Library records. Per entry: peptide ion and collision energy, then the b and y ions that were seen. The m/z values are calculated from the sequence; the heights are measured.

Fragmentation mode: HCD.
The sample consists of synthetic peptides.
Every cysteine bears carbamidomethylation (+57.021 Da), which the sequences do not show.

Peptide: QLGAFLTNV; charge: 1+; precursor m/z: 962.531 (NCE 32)
232.129 [38] <y2>
242.150 [100] <b2>
299.171 [50] <b3>
333.177 [46] <y3>
370.208 [96] <b4>
446.261 [15] <y4>
517.277 [73] <b5>
593.329 [12] <y5>
630.361 [35] <b6>
731.409 [15] <b7>
845.452 [15] <b8>

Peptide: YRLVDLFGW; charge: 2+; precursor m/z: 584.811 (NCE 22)
205.097 [43] <y1>
262.119 [88] <y2>
320.172 [2] <b2>
409.187 [17] <y3>
454.255 [3] <b7^2+>
482.766 [4] <b8^2+>
522.271 [3] <y4>
532.324 [11] <b4>
637.298 [4] <y5>
647.351 [9] <b5>
760.435 [31] <b6>
849.451 [2] <y7>
907.504 [100] <b7>
964.525 [68] <b8>

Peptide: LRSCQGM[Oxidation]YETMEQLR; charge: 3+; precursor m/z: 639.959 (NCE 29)
175.119 [11] <y1>
270.192 [8] <b2>
288.203 [4] <y2>
338.676 [3] <y5^2+>
351.671 [11] <b6^2+>
416.262 [14] <y3>
425.189 [18] <b7^2+>
517.255 [3] <b4>
545.304 [33] <y4>
645.314 [18] <b5>
676.345 [37] <y5>
702.335 [32] <b6>
777.392 [100] <y6>
849.371 [43] <b7>
906.435 [34] <y7>
1012.434 [9] <b8>
1069.498 [30] <y8>
1141.476 [5] <b9>

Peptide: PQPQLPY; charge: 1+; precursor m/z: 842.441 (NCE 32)
226.119 [100] <b2>
279.134 [18] <y2>
392.218 [21] <y3>
451.230 [27] <b4>
564.314 [28] <b5>
617.329 [18] <y5>

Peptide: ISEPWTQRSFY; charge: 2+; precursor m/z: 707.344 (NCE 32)
182.081 [10] <y1>
201.123 [13] <b2>
329.150 [5] <y2>
330.166 [3] <b3>
494.238 [2] <y7^2+>
542.764 [68] <y8^2+>
543.272 [26] <b9^2+>
572.283 [13] <y4>
607.285 [1] <y9^2+>
700.341 [21] <y5>
801.389 [67] <y6>
987.468 [37] <y7>
998.505 [2] <b8>
1084.521 [100] <y8>
1085.537 [44] <b9>
1213.564 [8] <y9>
1300.596 [16] <y10>

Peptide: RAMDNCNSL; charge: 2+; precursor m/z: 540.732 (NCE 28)
132.102 [30] <y1>
219.134 [51] <y2>
228.146 [7] <b2>
294.632 [15] <b5^2+>
333.177 [6] <y3>
359.186 [34] <b3>
374.647 [12] <b6^2+>
431.668 [4] <b7^2+>
474.213 [33] <b4>
475.184 [95] <b8^2+>
588.256 [71] <b5>
748.286 [80] <b6>
862.329 [100] <b7>
949.361 [47] <b8>

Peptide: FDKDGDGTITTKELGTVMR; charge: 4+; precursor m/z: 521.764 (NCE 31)
175.119 [10] <y1>
253.641 [2] <y4^2+>
263.103 [8] <b2>
306.159 [23] <y2>
339.640 [4] <b6^2+>
368.151 [3] <b7^2+>
391.198 [6] <b3>
405.228 [20] <y3>
416.904 [1] <y11^3+>
418.675 [7] <b8^2+>
427.210 [2] <b12^3+>
467.263 [31] <y8^2+>
517.787 [31] <y9^2+>
525.741 [2] <b10^2+>
563.297 [44] <y5>
568.311 [100] <y10^2+>
607.984 [3] <y17^3+>
624.853 [29] <y11^2+>
640.312 [7] <b12^2+>
646.326 [7] <y18^3+>
675.376 [2] <y12^2+>
676.381 [23] <y6>
678.273 [7] <b6>
703.887 [4] <y13^2+>
704.833 [4] <b13^2+>
735.294 [8] <b7>
789.911 [2] <y15^2+>
805.424 [26] <y7>
836.342 [19] <b8>
847.425 [2] <y16^2+>
933.519 [7] <y8>
949.426 [2] <b9>
1034.566 [3] <y9>
1135.614 [1] <y10>

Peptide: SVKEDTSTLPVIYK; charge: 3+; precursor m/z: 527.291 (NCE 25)
147.113 [2] <y1>
187.108 [4] <b2>
310.176 [6] <y2>
310.194 [34] <y5^2+>
330.664 [2] <b6^2+>
366.736 [5] <y6^2+>
423.260 [7] <y3>
424.703 [2] <b8^2+>
522.329 [4] <y4>
559.272 [2] <b5>
619.381 [100] <y5>
660.320 [6] <b6>
697.382 [4] <y12^2+>
732.465 [10] <y6>
747.352 [4] <b7>
833.513 [9] <y7>
848.400 [15] <b8>
920.545 [2] <y8>
961.484 [3] <b9>

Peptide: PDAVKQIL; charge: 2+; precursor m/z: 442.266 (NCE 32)
132.102 [64] <y1>
213.087 [89] <b2>
245.186 [32] <y2>
284.124 [100] <b3>
320.177 [27] <b6^2+>
373.245 [9] <y3>
376.719 [23] <b7^2+>
383.193 [74] <b4>
501.340 [37] <y4>
511.287 [47] <b5>
600.408 [9] <y5>
639.346 [60] <b6>
671.445 [14] <y6>
752.430 [22] <b7>
786.472 [34] <y7>

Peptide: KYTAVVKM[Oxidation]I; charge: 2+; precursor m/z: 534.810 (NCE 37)
132.102 [4] <y1>
279.137 [78] <y2>
292.166 [37] <b2>
393.213 [15] <b3>
407.232 [100] <y3>
464.250 [11] <b4>
506.301 [37] <y4>
563.319 [44] <b5>
605.369 [11] <y5>
662.387 [44] <b6>
676.406 [7] <y6>
777.454 [15] <y7>
790.482 [22] <b7>
940.517 [4] <y8>